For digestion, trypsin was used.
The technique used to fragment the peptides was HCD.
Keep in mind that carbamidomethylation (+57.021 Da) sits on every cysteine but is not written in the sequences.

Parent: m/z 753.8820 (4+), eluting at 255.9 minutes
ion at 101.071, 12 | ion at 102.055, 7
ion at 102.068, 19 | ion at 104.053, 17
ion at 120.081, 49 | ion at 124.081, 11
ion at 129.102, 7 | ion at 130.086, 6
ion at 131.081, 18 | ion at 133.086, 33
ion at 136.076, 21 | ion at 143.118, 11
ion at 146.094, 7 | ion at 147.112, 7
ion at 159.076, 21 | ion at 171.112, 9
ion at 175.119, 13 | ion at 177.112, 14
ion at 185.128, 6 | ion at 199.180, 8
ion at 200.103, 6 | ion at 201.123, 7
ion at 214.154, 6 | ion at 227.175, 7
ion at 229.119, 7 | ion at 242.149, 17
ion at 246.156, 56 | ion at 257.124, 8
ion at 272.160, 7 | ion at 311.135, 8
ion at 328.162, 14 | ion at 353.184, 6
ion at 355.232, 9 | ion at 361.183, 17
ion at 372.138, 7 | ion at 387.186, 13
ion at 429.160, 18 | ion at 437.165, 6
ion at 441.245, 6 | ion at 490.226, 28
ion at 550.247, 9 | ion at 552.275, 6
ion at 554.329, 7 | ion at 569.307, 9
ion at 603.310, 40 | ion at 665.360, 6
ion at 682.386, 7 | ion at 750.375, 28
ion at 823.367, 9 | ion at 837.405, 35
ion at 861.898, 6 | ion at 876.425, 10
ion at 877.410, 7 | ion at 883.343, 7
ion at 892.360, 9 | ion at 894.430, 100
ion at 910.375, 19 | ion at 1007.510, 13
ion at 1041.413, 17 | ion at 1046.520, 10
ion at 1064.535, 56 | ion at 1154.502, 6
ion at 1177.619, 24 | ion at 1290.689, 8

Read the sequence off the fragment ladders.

Since the precursor at m/z 753.8820 has charge 4+, its neutral mass is 3011.499 Da.

The y series is read from the C-terminus and starts from water plus a proton (19.018):
y1 175.119: +156.101 = R
y2 246.156: +71.037 = A
y3 361.183: +115.027 = D
y4 490.226: +129.043 = E
y5 603.310: +113.084 = L/I
y6 750.375: +147.065 = F
y7 837.405: +87.030 = S
y8 894.430: +57.025 = G
y9 1007.510: +113.080 = L/I
y10 1064.535: +57.025 = G
y11 1177.619: +113.084 = L/I
y12 1290.689: +113.070 = L/I
From the last y ion up to MH+: 1721.82 = an unassigned stretch

With a proton (1.007) as the starting point, the b ladder from the N-terminus reads:
b2 159.076: +158.069 = a gap consistent with A + S, or G + T
b3 272.160: +113.084 = L/I
b4 387.186: +115.026 = D
b5 550.247: +163.061 = Y
b(n) 910.375: +360.128 = an unassigned stretch
b(n) 1041.413: +131.038 = M
b(n) 1154.502: +113.089 = L/I

The complement of y 1290.689 lies 568.32 from b 1154.502: an unassigned stretch

Together the steps give <158.069>LDY<360.128>ML<568.32>LLGLGSFLEDAR, with each open stretch written as its mass. L is written for L/I.

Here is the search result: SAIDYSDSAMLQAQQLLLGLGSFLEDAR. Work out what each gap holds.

158.069 Da is SA, whose residues add up to 158.069.
360.128 Da is SDSA, whose residues add up to 360.128.
568.32 Da is QAQQL, whose residues add up to 568.297.
Total: 3011.491 Da calculated, 3011.499 Da from the precursor.

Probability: 99%
Fragment ions: 101.071 immonium Q, 102.055 immonium E, 104.053 immonium M, 120.081 immonium F, 131.081 a2, 136.076 immonium Y, 143.118 internal LG-CO, 159.076 b2, 171.112 internal LG, 175.119 y1, 185.128 internal AI, 199.180 internal LL-CO, 200.103 internal QA, 201.123 internal ID-CO, 214.154 internal LQ-CO, 227.175 internal LL, 229.119 internal ID, 242.149 internal LQ, 246.156 y2, 257.124 internal QQ, 272.160 b3, 328.162 internal QAQ, 355.232 internal QLL, 361.183 y3, 387.186 b4, 441.245 internal LQAQ, 490.226 y4, 550.247 b5, 603.310 y5, 750.375 y6, 837.405 y7, 876.425 y8-H2O, 877.410 y8-NH3, 892.360 b9-H2O, 894.430 y8, 910.375 b9, 1007.510 y9, 1041.413 b10, 1046.520 y10-H2O, 1064.535 y10, 1154.502 b11, 1177.619 y11, 1290.689 y12